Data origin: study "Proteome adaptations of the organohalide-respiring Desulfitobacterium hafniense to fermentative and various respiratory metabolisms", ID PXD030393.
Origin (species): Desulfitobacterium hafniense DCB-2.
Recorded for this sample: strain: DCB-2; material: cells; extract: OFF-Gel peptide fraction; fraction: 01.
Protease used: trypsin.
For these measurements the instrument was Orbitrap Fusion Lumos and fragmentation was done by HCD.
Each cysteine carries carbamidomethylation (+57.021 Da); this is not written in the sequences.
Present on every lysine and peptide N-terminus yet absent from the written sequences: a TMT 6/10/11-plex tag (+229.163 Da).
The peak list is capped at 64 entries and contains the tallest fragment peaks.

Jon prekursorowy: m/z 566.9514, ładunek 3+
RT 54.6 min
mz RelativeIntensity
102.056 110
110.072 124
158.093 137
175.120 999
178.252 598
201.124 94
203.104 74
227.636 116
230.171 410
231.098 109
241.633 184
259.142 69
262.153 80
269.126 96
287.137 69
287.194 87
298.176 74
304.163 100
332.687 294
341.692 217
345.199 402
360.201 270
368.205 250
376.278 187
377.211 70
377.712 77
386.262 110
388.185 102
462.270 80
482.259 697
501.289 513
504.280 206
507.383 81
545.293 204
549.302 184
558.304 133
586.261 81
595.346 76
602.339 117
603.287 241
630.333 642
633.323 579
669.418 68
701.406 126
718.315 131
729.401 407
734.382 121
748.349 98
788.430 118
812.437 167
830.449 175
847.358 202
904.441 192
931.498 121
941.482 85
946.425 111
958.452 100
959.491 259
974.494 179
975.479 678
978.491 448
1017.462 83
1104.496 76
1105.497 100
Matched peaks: {"175.120": "y1", "360.201": "y3", "603.287": "y5", "718.315": "y6", "847.358": "y7", "946.425": "y8", "1017.462": "y9", "1104.496": "y10", "345.199": "b1", "482.259": "b2", "241.633": "b2^2", "595.346": "b3", "298.176": "b3^2", "341.692": "b4^2", "377.211": "b5^2", "158.093": "y1-17", "586.261": "y5-17", "332.687": "b4-18^2", "368.205": "b5-18^2", "102.056": "imm. E", "110.072": "imm. H", "230.171": "cleaved tag", "1105.497": "y10 isotope"}
Top hit: N[Deamidated]HLSAVEDQDANR
Confidence: very high, 99%
PTMs: deamidation on N1
Mass error: +8.9 ppm
Intensity explained: 40%
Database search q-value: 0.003
Observed mass: 1697.832 Da
Order not fixed by the main ion series: Q9-D10, A11-N12